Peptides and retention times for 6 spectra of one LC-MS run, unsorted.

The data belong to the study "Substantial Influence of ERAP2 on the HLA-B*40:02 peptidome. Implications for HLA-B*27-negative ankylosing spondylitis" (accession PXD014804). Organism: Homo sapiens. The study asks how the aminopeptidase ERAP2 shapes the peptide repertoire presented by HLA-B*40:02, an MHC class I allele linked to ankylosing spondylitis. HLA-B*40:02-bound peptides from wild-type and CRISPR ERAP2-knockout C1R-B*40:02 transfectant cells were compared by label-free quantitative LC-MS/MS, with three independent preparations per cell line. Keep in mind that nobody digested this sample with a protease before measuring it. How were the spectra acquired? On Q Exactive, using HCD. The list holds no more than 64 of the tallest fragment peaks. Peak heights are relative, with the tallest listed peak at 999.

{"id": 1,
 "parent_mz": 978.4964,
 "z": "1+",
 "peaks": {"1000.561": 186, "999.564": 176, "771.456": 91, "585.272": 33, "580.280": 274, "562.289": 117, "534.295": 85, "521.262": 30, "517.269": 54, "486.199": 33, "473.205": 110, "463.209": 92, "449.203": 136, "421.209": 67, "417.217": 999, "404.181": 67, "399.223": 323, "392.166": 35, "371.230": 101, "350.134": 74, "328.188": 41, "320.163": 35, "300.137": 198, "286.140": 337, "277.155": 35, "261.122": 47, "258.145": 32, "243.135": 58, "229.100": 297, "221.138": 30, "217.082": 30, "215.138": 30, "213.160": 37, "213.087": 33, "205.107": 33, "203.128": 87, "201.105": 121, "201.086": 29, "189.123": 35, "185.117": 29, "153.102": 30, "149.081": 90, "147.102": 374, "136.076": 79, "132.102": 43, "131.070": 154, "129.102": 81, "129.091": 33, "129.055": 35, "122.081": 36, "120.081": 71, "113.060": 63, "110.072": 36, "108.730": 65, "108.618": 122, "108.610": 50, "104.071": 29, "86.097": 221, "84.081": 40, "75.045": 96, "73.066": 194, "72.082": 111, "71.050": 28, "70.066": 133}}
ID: ADVIYPMAV
Confidence: secure
Competing matches: none close
Matched peaks:
70.066 imm P
72.082 imm V
86.097 imm L/I
136.076 imm Y
189.123 y(2)
258.145 a(3)
286.140 b(3)
300.137 int. PMA
320.163 y(3)
328.188 int. DVI
371.230 a(4)
392.166 int. YPM
399.223 b(4)
417.217 y(4)
534.295 a(5)
562.289 b(5)
580.280 y(5)
Recorded at 84.2 min

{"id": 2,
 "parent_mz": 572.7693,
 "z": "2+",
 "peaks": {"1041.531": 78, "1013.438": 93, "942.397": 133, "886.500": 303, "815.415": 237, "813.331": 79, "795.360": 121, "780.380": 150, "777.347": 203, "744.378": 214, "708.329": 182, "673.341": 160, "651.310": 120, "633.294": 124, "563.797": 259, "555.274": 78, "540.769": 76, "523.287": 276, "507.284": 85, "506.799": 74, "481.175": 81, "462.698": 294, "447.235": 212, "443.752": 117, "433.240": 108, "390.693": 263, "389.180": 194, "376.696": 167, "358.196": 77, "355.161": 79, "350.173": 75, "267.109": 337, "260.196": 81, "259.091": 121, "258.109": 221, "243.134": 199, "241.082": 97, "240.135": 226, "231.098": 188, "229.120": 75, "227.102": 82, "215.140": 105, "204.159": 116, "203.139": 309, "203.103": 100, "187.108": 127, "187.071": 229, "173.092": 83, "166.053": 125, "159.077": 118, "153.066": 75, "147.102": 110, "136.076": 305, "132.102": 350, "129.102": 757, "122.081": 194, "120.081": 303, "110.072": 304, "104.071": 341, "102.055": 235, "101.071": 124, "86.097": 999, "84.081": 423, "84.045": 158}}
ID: HEPSSIGSM[Oxidation]AL
Confidence: secure
Competing matches: none close
Matched peaks:
84.045 imm E-H2O
86.097 imm L/I
102.055 imm E
110.072 imm H
132.102 y(1)
203.139 y(2)
267.109 b(2)
350.173 y(3)
389.180 b(8)-H2O^2+
462.698 b(9)-H2O^2+
540.769 precursor-CH4SO^2+
633.294 b(6)-H2O
651.310 b(6)
708.329 b(7)
777.347 b(8)-H2O
795.360 b(8)
942.397 b(9)
1013.438 b(10)
Recorded at 46.0 min

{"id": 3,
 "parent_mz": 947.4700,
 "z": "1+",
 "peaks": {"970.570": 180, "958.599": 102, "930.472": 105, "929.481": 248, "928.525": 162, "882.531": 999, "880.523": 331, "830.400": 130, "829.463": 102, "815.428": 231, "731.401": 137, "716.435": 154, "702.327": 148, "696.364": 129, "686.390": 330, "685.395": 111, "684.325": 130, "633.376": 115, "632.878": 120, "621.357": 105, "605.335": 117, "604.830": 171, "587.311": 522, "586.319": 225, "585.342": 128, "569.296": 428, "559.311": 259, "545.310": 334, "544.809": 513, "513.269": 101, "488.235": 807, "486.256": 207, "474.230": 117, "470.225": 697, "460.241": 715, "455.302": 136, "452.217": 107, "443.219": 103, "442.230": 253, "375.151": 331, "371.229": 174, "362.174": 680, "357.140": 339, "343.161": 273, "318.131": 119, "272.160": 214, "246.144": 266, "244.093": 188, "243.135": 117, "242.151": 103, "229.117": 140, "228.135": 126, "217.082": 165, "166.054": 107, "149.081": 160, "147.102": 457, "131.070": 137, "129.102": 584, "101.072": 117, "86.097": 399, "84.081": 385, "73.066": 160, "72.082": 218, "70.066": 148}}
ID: SETGIVDQV
Confidence: secure
Competing matches: none close
Matched peaks:
72.082 imm V
86.097 imm L/I
101.072 imm Q
217.082 b(2)
228.135 y(2)-H2O
246.144 y(2)
272.160 int. TGI
318.131 b(3)
343.161 y(3)-H2O
357.140 b(4)-H2O
371.229 int. TGIV
375.151 b(4)
442.230 y(4)-H2O
443.219 y(4)-NH3
460.241 y(4)
470.225 b(5)-H2O
488.235 b(5)
559.311 a(6)
569.296 b(6)-H2O
587.311 b(6)
684.325 b(7)-H2O
702.327 b(7)
731.401 y(7)
830.400 b(8)
Recorded at 56.1 min

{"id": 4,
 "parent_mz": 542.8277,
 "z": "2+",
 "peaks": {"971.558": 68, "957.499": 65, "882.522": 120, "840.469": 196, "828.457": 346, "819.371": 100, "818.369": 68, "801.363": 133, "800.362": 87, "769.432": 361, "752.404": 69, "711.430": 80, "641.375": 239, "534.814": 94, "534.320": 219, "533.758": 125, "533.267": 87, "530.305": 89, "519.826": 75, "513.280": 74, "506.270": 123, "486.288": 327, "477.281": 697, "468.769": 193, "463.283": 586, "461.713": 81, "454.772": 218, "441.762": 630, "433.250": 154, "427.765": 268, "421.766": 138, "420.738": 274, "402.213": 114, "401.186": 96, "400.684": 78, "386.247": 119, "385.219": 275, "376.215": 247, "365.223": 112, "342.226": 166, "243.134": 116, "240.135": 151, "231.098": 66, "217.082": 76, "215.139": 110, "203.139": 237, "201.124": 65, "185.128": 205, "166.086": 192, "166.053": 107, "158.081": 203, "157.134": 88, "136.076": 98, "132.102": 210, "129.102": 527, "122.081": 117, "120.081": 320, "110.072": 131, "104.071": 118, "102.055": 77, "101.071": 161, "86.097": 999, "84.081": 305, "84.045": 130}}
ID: IERNKQLAL
Confidence: secure
Competing matches: none close
Matched peaks:
84.045 imm E-H2O
84.081 imm K-NH3
86.097 imm L/I
101.071 imm Q
102.055 imm E
132.102 y(1)
185.128 y(2)-H2O
203.139 y(2)
215.139 a(2)
243.134 b(2)
376.215 b(6)-H2O^2+
385.219 b(6)^2+
421.766 y(7)^2+
433.250 b(7)-NH3^2+
441.762 b(7)^2+
468.769 b(8)-NH3^2+
477.281 b(8)^2+
486.288 y(8)^2+
513.280 b(4)
534.320 precursor-NH3^2+
641.375 b(5)
752.404 b(6)-NH3
769.432 b(6)
882.522 b(7)
971.558 y(8)
Recorded at 40.9 min

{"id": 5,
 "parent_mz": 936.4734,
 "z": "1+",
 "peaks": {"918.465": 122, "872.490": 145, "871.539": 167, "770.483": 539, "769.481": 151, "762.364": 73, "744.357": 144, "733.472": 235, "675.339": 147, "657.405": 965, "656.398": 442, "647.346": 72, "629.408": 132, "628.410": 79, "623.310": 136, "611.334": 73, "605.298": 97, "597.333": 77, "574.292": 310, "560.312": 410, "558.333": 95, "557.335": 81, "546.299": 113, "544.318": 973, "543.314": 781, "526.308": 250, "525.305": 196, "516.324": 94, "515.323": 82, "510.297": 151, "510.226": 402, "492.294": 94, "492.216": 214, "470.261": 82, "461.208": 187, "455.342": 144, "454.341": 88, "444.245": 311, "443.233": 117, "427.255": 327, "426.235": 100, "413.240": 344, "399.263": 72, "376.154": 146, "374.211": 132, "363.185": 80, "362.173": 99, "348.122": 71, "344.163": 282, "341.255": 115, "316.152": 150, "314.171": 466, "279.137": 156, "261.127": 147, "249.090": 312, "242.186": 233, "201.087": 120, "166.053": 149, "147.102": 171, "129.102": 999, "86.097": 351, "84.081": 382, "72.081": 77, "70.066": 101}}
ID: AELLM[Oxidation]TSGV
Confidence: secure
Competing matches: none close
Matched peaks:
72.081 imm V
86.097 imm L/I
201.087 b(2)
314.171 b(3)
344.163 int. LM[Oxidation]T-H2O
362.173 int. LM[Oxidation]T
363.185 y(4)
374.211 int. LLM[Oxidation]
399.263 a(4)
427.255 b(4)
492.216 y(5)-H2O
510.226 y(5)
546.299 a(5)
574.292 b(5)
605.298 y(6)-H2O
623.310 y(6)
647.346 a(6)
675.339 b(6)
744.357 b(7)-H2O
762.364 b(7)
918.465 precursor-H2O
Recorded at 63.4 min

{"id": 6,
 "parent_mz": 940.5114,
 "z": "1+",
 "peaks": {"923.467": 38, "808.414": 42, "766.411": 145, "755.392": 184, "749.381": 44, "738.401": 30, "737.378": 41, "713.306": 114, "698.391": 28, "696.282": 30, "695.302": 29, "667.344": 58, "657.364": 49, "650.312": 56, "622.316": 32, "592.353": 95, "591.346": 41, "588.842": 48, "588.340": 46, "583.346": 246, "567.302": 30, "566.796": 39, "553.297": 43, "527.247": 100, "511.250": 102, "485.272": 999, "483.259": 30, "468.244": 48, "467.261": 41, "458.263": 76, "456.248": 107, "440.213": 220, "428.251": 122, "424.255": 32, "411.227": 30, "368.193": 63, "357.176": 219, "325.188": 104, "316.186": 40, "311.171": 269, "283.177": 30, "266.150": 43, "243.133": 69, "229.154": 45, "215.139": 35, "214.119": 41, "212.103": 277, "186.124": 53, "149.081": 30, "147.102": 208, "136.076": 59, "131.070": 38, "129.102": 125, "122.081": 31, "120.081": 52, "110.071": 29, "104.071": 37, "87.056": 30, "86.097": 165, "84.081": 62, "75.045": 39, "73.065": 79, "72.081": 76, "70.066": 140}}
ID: LENVPNVGV
Confidence: secure
Competing matches: none close
Matched peaks:
70.066 imm P
72.081 imm V
86.097 imm L/I
87.056 imm N
215.139 a(2)
243.133 b(2)
311.171 int. NVP
357.176 b(3)
368.193 int. PNVG
428.251 a(4)
440.213 int. ENVP
456.248 b(4)
468.244 y(5)-NH3
485.272 y(5)
553.297 b(5)
650.312 b(6)-NH3
667.344 b(6)
698.391 y(7)
749.381 b(7)-NH3
766.411 b(7)
923.467 precursor-NH3
Another precursor seems to contribute: GEPNIDSPL (1+, m/z 941.46): y(2) 229.154, y(3) 316.186, b(5) 511.250, b(7) 713.306, y(7) 755.392
Recorded at 66.1 min